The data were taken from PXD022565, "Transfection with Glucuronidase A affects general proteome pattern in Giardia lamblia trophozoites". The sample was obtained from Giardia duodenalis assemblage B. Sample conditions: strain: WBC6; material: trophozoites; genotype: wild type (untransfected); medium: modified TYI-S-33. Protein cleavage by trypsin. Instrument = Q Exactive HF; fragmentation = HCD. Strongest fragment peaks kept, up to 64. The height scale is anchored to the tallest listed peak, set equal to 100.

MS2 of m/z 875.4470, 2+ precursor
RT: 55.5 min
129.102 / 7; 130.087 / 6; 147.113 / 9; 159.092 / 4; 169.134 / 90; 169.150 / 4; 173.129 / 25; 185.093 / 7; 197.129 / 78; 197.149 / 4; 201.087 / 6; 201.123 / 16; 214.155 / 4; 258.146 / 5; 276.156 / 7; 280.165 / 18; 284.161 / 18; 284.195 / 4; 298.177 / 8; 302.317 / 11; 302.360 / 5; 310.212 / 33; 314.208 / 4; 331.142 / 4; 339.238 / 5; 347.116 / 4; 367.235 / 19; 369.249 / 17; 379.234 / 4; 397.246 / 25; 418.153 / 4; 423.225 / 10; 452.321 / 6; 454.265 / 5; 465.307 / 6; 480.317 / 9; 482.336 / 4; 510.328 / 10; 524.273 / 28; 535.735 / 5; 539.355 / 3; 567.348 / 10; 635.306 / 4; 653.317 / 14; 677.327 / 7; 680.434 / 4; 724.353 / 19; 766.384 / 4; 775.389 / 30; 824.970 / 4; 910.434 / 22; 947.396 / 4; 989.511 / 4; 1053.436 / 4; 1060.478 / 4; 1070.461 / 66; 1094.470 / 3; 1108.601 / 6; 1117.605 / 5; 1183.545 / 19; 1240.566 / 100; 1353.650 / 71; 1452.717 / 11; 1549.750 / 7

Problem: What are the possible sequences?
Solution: LSPVLGIC[Carbamidomethyl]WAETFEK
Estimated probability: 0.99

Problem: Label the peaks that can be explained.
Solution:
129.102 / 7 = y1-H2O; 130.087 / 6 = y1-NH3; 147.113 / 9 = y1; 159.092 / 4 = immonium W; 169.134 / 90 = internal PV-CO; 169.150 / 4 = ?; 173.129 / 25 = a2; 185.093 / 7 = internal SP; 197.129 / 78 = internal PV; 197.149 / 4 = ?; 201.087 / 6 = internal AE; 201.123 / 16 = b2; 214.155 / 4 = ?; 258.146 / 5 = y2-H2O; 276.156 / 7 = y2; 280.165 / 18 = b3-H2O; 284.161 / 18 = internal SPV; 284.195 / 4 = internal LGI; 298.177 / 8 = b3; 302.317 / 11 = ?; 302.360 / 5 = ?; 310.212 / 33 = internal PVL; 314.208 / 4 = ?; 331.142 / 4 = internal GIC[Carbamidomethyl]; 339.238 / 5 = ?; 347.116 / 4 = internal C[Carbamidomethyl]W; 367.235 / 19 = internal PVLG; 369.249 / 17 = a4; 379.234 / 4 = b4-H2O; 397.246 / 25 = b4; 418.153 / 4 = internal C[Carbamidomethyl]WA; 423.225 / 10 = y3; 452.321 / 6 = ?; 454.265 / 5 = ?; 465.307 / 6 = ?; 480.317 / 9 = internal PVLGI; 482.336 / 4 = a5; 510.328 / 10 = b5; 524.273 / 28 = y4; 535.735 / 5 = y8^2+; 539.355 / 3 = a6; 567.348 / 10 = b6; 635.306 / 4 = y5-H2O; 653.317 / 14 = y5; 677.327 / 7 = y11^2+; 680.434 / 4 = b7; 724.353 / 19 = y6; 766.384 / 4 = y13-H2O^2+; 775.389 / 30 = y13^2+; 824.970 / 4 = ?; 910.434 / 22 = y7; 947.396 / 4 = ?; 989.511 / 4 = ?; 1053.436 / 4 = y8-NH3; 1060.478 / 4 = ?; 1070.461 / 66 = y8; 1094.470 / 3 = ?; 1108.601 / 6 = ?; 1117.605 / 5 = ?; 1183.545 / 19 = y9; 1240.566 / 100 = y10; 1353.650 / 71 = y11; 1452.717 / 11 = y12; 1549.750 / 7 = ?

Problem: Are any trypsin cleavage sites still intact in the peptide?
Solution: Zero missed sites.

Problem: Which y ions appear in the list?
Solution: y1, y2, y3, y4, y5, y6, y7, y8, y9, y10, y11, y12 and y13.

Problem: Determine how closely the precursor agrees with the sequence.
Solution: The calculated value is m/z 875.4476, and the resulting error is -0.7 ppm.

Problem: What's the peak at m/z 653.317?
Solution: Peak at m/z 653.317, assigned y5: the last 5 residues (ETFEK), charge 1+.